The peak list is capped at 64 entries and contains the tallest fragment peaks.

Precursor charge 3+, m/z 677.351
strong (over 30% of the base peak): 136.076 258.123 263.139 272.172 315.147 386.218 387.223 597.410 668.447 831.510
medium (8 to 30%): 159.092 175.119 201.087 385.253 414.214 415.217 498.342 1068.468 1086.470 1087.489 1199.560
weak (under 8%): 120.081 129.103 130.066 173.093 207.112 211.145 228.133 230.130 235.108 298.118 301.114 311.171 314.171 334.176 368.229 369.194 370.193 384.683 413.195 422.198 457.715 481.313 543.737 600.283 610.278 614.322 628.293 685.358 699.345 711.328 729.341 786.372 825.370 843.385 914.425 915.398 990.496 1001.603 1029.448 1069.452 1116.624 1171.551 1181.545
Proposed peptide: TPVGGSETGGADGLYAVLPLR (0.90)
Formula: C89H144N24O30
Calculated monoisotopic mass: 2029.0480 Da
Matched intensity: 43%
Bond coverage: 13 of 20
Source protein: Lon protease (lon, P0C113)
Taxon: Brucella abortus
Neutral mass: 2029.031 Da
Order not shown by the fragments: T1-E7, P19-L20
Fragment ions: y1+ (175.119); y3+ (385.253); y4+ (498.342); y5+ (597.410); y6+ (668.447); y7+ (831.510); y9+ (1001.603); b7+ (628.293); b8+ (729.341); b9+ (786.372); b10+ (843.385); b11+ (914.425); b12+ (1029.448); b13+ (1086.470); b14+ (1199.560); y3-NH3+ (368.229); y4-NH3+ (481.313); b7-H2O+ (610.278); b8-H2O+ (711.328); b10-H2O+ (825.370); b13-H2O+ (1068.468); b14-H2O+ (1181.545); internal YA-CO (207.112); internal LP (211.145); internal YA (235.108); internal GGAD (301.114); internal PVGG (311.171); internal GLY (334.176); Imm-Y (136.076)

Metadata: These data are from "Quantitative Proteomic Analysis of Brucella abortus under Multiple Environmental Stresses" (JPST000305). Organism(s): Brucella abortus. The enzyme used for digestion was trypsin. These spectra were measured on Q Exactive.